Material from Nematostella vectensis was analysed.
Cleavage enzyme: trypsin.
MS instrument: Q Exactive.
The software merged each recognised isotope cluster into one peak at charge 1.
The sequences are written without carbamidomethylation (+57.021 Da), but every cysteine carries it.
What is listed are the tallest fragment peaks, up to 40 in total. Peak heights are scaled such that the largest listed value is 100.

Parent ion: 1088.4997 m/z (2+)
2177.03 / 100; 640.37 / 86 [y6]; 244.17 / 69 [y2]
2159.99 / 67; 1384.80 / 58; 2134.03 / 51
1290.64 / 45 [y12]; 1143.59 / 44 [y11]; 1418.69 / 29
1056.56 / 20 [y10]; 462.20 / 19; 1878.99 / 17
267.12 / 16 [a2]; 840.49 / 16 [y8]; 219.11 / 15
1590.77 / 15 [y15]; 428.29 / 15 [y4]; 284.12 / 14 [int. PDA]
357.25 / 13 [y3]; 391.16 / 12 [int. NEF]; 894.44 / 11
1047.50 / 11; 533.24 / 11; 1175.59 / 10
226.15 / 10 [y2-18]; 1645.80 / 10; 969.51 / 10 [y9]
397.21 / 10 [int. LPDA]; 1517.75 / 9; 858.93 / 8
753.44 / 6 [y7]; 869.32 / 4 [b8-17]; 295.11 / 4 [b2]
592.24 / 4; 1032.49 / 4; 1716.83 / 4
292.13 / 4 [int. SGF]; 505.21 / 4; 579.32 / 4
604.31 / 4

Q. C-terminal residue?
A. Lysine, written K.

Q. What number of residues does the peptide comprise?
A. 20 amino acid residues.

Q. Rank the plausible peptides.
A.
  YMSGFGNEFSSESLPDALPK | 99%

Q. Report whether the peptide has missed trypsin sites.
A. Missed cleavages: none.

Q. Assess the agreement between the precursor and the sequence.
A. Computed m/z 1088.4988, giving +0.8 ppm error.

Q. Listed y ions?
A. y2, y3, y4, y6, y7, y8, y9, y10, y11, y12 and y15.